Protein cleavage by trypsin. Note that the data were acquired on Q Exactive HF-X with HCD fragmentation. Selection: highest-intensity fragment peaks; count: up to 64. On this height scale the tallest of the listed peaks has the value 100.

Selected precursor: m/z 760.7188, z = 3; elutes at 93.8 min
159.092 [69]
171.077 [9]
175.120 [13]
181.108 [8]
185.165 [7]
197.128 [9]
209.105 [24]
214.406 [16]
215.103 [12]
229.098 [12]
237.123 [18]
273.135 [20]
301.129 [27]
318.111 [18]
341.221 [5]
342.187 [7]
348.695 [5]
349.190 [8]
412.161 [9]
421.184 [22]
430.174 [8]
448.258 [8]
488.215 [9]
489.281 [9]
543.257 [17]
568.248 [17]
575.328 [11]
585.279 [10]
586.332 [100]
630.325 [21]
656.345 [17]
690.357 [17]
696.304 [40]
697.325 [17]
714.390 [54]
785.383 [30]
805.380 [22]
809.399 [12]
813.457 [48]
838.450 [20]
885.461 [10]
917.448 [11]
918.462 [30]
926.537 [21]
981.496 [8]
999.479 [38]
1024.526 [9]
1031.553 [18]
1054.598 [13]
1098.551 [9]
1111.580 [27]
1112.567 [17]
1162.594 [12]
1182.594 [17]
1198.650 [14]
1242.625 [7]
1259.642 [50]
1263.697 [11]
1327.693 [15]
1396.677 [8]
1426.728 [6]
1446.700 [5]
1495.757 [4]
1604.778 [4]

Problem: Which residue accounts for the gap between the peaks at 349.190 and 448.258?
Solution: The gap comes to 99.068. The residue that fits is valine (V), residue mass 99.068.

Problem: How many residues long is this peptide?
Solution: Peptide length = 19 residues.

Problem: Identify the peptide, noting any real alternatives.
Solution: HYEILEVDVASWFKDVMAK (confidence 99%)

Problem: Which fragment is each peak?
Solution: y3 349.190, y4 448.258, y7 838.450, y8 1024.526, y10 1182.594, y12 1396.677, y13 1495.757, b2 301.129, b3 430.174, b4 543.257, b5 656.345, b6 785.383, b8 999.479, b9 1098.551, y17-H2O++ 981.496, b3-H2O 412.161, a2 273.135, W immonium 159.092